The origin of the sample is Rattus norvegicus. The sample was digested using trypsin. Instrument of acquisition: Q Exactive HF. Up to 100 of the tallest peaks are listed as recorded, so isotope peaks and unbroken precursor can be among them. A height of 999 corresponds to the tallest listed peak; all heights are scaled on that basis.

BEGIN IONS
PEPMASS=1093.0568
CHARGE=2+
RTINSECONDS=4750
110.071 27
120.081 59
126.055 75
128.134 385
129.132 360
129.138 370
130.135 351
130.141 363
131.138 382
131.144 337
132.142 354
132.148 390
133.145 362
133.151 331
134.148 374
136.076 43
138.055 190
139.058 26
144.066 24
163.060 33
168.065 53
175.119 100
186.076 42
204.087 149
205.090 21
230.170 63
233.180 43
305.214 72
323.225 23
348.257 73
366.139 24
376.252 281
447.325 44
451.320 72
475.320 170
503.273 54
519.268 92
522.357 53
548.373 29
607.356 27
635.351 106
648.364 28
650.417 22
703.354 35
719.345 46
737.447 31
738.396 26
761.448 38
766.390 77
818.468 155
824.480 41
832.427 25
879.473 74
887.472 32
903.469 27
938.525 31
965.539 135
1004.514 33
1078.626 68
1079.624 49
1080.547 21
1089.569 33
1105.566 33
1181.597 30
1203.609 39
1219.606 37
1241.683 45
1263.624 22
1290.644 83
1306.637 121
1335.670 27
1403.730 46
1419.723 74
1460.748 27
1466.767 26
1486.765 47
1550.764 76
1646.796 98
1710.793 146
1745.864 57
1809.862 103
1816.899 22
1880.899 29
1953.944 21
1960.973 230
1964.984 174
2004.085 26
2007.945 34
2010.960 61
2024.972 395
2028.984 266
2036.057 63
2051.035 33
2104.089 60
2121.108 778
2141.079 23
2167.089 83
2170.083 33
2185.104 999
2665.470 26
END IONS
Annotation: 2185.104 -> prec, 132.148 -> reporter, 128.134 -> reporter, 131.138 -> reporter, 134.148 -> reporter, 129.138 -> reporter, 130.141 -> reporter, 133.145 -> reporter, 129.132 -> reporter, 132.142 -> reporter, 130.135 -> reporter, 131.144 -> reporter, 133.151 -> reporter, 376.252 -> b1, 475.320 -> b2, 1710.793 -> y15, 1306.637 -> y12, 635.351 -> b3, 1809.862 -> y16, 175.119 -> y1, 519.268 -> y4, 766.390 -> b4, 1550.764 -> y14, 879.473 -> b5, 1419.723 -> y13, 348.257 -> a1, 305.214 -> tag ion, 719.345 -> y6, 447.325 -> a2, 1219.606 -> y11, 1004.514 -> y9, 1105.566 -> y10, 1181.597 -> b8, 607.356 -> a3, 1335.670 -> b10-H2O, 903.469 -> y8, 1466.767 -> b11, 738.396 -> a4, 832.427 -> y7, 1080.547 -> b7
First choice: (+304.21)-AVC(+57.02)MLSNTTAIAEAW(+15.99)AR
Confidence in the match: 99%
Mods: a TMTpro tag on the N-terminus, carbamidomethylation on C3 and oxidation on W15
Mass error: -0.1 ppm
Bond coverage: 13 of 16
Measured neutral mass: 2184.099 Da